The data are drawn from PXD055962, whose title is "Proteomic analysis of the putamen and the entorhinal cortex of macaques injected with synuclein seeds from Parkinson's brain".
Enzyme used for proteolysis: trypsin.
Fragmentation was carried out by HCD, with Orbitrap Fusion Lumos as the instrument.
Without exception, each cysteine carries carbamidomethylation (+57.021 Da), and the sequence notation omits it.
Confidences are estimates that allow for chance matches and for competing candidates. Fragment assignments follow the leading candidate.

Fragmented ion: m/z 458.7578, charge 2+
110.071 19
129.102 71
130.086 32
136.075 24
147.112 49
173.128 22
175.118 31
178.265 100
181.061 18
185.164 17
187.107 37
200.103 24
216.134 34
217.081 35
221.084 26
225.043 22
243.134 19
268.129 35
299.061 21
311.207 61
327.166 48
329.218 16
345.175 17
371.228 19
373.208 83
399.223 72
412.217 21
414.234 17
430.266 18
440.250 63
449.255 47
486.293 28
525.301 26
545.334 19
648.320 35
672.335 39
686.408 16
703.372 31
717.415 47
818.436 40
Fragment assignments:
129.102 → y1-H2O
147.112 → y1
717.415 → y7
130.086 → y1-NH3
200.103 → b2
545.334 → y5
414.234 → y4-H2O
Matches:
1. AQATLGDLK 0.75
2. QTSILPEK with an M+1 precursor 0.10
3. something unlisted 0.15
The evidence is split between these peptides.
Measured neutral mass: 915.501 Da